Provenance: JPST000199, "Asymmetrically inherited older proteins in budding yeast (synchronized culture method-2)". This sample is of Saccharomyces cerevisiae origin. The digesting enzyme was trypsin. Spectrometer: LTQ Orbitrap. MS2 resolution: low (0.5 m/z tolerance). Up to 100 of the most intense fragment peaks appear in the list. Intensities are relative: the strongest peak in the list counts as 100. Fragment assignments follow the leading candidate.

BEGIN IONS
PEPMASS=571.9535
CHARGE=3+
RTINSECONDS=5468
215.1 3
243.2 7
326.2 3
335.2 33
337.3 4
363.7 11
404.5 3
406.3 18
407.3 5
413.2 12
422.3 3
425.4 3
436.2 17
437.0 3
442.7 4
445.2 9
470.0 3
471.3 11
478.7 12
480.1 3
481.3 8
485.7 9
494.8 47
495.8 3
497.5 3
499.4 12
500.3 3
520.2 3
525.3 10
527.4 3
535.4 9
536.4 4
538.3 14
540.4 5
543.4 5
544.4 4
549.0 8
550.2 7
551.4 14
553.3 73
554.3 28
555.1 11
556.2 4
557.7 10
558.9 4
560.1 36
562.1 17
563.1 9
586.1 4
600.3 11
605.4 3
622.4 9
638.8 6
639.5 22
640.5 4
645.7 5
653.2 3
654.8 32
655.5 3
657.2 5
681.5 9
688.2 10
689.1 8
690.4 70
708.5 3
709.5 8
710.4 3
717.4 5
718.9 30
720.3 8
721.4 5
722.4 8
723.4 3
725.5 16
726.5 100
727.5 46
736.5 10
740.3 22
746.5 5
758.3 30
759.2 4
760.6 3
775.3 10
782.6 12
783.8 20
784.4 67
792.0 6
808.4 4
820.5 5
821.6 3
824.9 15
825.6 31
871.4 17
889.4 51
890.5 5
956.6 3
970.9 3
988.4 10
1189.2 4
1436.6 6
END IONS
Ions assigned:
525.3	y5
639.5	y6
726.5	y7
363.7	y7(2+)
825.6	y8
413.2	y8(2+)
956.6	y9
478.7	y9(2+)
557.7	y11(2+)
736.5	y14(2+)
243.2	b2
471.3	b4
600.3	b5
758.3	b7
889.4	b8
445.2	b8(2+)
988.4	b9
494.8	b9(2+)
538.3	b10(2+)
708.5	y7-H2O
709.5	y7-NH3
549.0	y11-H2O(2+)
871.4	b8-H2O
622.4	y12(2+) or y6-NH3
640.5	y6 13C
710.4	y7-NH3 13C
727.5	y7 13C
759.2	b7 13C
890.5	b8 13C
Peptide: IEDIEGTMVSNLAGMK(+6) (almost certain)
Monoisotopic mass: 1712.8420 Da; Error: -2.0 ppm; Share of listed intensity explained: 40%; Cleavages seen: 8 of 15; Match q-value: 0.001; Protein match: Glucose-6-phosphate 1-epimerase (YMR099C, Q03161); Protein positions: 164-179; Species: Saccharomyces cerevisiae; Precursor neutral mass: 1712.839 Da